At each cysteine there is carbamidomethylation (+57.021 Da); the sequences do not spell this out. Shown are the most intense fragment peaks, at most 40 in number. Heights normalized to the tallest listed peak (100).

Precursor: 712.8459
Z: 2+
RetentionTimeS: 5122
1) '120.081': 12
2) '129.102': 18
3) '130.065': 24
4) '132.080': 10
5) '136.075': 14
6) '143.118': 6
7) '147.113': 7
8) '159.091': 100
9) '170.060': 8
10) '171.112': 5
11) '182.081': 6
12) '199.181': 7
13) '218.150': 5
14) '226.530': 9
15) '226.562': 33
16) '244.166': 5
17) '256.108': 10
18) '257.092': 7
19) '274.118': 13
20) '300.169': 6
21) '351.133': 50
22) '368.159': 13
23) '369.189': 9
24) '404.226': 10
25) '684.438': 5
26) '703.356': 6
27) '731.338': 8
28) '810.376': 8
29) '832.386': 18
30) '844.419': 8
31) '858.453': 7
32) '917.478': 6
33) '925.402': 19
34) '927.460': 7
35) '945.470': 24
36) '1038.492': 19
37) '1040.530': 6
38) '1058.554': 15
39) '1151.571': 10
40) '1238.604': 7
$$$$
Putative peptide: WSIIDNYEWAK
Reliability: 0.99
Next best: none
Monoisotopic mass: 1423.6772 Da
Intensity explained: 45%
Cleavages seen: 8 of 10
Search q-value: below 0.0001
Protein's organism: Fervidobacterium pennivorans
Peptide ends: one end was not made by the enzyme
Peak labels:
* 129.102 = y1-H2O
* 136.075 = Imm-Y
* 147.113 = y1
* 159.091 = Imm-W
* 218.150 = y2
* 256.108 = b2-H2O
* 274.118 = b2
* 369.189 = b3-H2O
* 404.226 = y3
* 810.376 = y6
* 925.402 = y7
* 1038.492 = y8
* 1151.571 = y9
* 1238.604 = y10

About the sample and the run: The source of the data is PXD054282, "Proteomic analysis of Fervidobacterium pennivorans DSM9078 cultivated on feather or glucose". The sample is from Fervidobacterium pennivorans DSM 9078. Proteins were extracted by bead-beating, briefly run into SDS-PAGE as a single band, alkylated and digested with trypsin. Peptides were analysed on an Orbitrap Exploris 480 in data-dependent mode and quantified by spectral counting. Recorded for this sample: strain: DSM 9078; genome: CP003260. Digestion was done with trypsin. MS/MS acquired on Orbitrap Exploris 480.